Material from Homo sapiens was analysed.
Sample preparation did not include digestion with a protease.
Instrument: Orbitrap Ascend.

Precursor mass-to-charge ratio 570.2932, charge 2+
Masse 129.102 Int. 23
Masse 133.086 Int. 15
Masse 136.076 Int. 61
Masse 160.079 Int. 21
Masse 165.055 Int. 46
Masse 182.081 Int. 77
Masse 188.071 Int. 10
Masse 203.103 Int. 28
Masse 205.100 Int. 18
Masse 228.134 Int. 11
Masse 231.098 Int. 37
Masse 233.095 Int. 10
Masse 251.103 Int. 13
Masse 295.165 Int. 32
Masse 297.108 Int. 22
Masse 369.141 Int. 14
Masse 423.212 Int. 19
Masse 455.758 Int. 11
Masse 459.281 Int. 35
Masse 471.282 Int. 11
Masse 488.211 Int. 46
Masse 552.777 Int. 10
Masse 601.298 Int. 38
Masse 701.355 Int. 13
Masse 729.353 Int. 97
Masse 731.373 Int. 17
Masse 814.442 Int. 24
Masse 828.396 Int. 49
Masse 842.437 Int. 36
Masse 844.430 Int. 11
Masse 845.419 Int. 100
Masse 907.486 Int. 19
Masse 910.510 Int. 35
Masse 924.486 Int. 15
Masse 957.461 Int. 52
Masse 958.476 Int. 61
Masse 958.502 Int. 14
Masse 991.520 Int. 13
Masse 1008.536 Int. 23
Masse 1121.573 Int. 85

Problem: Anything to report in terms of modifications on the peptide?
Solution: No, none to report.

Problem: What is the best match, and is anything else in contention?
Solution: {"MTEKQLNLY": "99%"}

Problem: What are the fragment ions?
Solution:
- 136.076: imm(Y)
- 182.081: y1
- 205.100: a2
- 233.095: b2
- 295.165: y2
- 423.212: b7²⁺
- 731.373: b6
- 828.396: b7-NH3
- 845.419: b7
- 907.486: y7
- 958.502: b8
- 1008.536: y8

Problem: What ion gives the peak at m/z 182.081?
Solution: m/z 182.081 is y1: the last residue (Y), charge 1+.

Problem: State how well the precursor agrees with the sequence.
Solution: Against the calculated m/z of 570.2919, the error is +2.3 ppm.